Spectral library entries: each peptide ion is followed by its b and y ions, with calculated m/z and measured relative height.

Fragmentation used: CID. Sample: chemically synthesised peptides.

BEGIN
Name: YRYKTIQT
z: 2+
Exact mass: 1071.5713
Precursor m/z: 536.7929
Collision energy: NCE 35
Peak|m/z (Th)|height|Annotation
1|248.124|15|y2
2|320.172|13|b2
3|361.208|9|y3
4|413.235|17|b6++
5|455.261|100|y7++
6|462.256|11|y4
7|477.264|46|b7++
8|483.235|13|b3
9|611.330|28|b4
10|712.378|9|b5
11|753.414|11|y6
12|825.462|54|b6
13|909.515|9|y7
END

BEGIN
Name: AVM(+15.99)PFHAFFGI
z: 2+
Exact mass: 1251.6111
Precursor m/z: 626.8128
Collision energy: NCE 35
Peak|m/z (Th)|height|Annotation
1|189.123|3|y2
2|318.148|12|b3
3|336.192|10|y3
4|346.182|1|y6++
5|385.686|3|b7++
6|415.201|2|b4
7|459.221|2|b8++
8|468.242|4|y8++
9|483.260|13|y4
10|532.755|20|b9++
11|541.760|66|y9++
12|554.297|23|y5
13|561.266|100|b10++
14|562.269|31|b5
15|591.294|15|y10++
16|691.356|4|y6
17|699.328|5|b6
18|770.365|5|b7
19|838.425|5|y7
20|917.434|31|b8
21|935.477|64|y8
22|1064.502|20|b9
23|1082.513|12|y9
24|1121.524|11|b10
END

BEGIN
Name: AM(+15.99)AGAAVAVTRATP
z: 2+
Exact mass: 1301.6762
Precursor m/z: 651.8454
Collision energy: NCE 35
Peak|m/z (Th)|height|Annotation
1|217.118|2|y2
2|444.257|2|y4
3|489.213|2|b6
4|508.271|6|b11++
5|543.790|10|b12++
6|545.304|25|y5
7|588.281|5|b7
8|594.314|100|b13++
9|644.373|4|y6
10|715.410|6|y7
11|758.387|3|b9
12|814.478|3|y8
13|859.434|2|b10
14|885.515|2|y9
15|1015.535|2|b11
16|1086.572|8|b12
17|1187.620|11|b13
END

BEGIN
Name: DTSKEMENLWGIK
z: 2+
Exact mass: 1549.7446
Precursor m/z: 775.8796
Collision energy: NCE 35
Peak|m/z (Th)|height|Annotation
1|260.197|3|y2
2|317.218|31|y3
3|365.716|1|y6++
4|432.209|1|b4
5|468.192|2|b8++
6|495.758|2|y8++
7|503.298|47|y4
8|560.279|4|y9++
9|561.251|2|b5
10|616.382|37|y5
11|617.774|12|b10++
12|624.326|49|y10++
13|646.285|6|b11++
14|667.842|98|y11++
15|692.292|7|b6
16|702.827|9|b12++
17|718.366|100|y12++
18|730.425|7|y6
19|821.335|2|b7
20|859.467|6|y7
21|935.378|12|b8
22|1048.462|19|b9
23|1119.550|2|y9
24|1234.541|28|b10
25|1247.645|6|y10
26|1291.562|7|b11
27|1334.677|3|y11
28|1404.646|20|b12
END